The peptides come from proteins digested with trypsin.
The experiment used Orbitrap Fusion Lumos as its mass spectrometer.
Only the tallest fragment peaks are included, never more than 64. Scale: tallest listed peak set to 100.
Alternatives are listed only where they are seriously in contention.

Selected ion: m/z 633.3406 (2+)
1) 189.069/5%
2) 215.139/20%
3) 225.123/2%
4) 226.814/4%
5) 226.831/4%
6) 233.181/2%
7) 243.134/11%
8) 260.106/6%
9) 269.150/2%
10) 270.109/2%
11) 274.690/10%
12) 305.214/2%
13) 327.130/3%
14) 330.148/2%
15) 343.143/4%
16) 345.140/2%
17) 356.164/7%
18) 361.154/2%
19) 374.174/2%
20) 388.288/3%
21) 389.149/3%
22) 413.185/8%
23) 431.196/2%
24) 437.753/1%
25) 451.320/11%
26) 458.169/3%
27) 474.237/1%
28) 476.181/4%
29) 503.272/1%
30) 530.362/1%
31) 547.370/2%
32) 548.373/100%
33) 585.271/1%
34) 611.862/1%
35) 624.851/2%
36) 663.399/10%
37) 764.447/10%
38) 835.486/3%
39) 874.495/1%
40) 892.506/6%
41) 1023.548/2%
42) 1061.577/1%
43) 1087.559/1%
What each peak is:
- 548.373: y2
- 215.139: a2
- 451.320: y1
- 243.134: b2
- 663.399: y3
- 764.447: y4
- 413.185: b4-H2O
- 356.164: b3-H2O
- 892.506: y6
- 260.106: MGA internal
- 189.069: MG internal
- 835.486: y5
- 361.154: MGAT internal
- 345.140: GATD internal
- 1023.548: y7
- 305.214: intact tag
- 225.123: b2-H2O
- 374.174: b3
- 431.196: b4
- 437.753: y6-H2O^2+
- 530.362: y2-H2O
- 874.495: y6-H2O
- 585.271: b6-H2O
- 503.272: y7-H2O^2+
Proposed sequence: EIMGATDPK[+304.2071] [confident, 99%]
Modified residues: a TMTpro tag on K9 | Molecular formula: C48[13C]7H93N11[15N]2O18S | Precursor error: +0.7 ppm | Intensity explained: 81% | Bond coverage: 7 of 8 | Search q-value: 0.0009 | Source protein: Nucleoside diphosphate kinase (ndk, Q6MGU4) | Protein positions: 88-96 | Precursor neutral mass: 1264.667 Da | Stretches of unproven order: E1-I2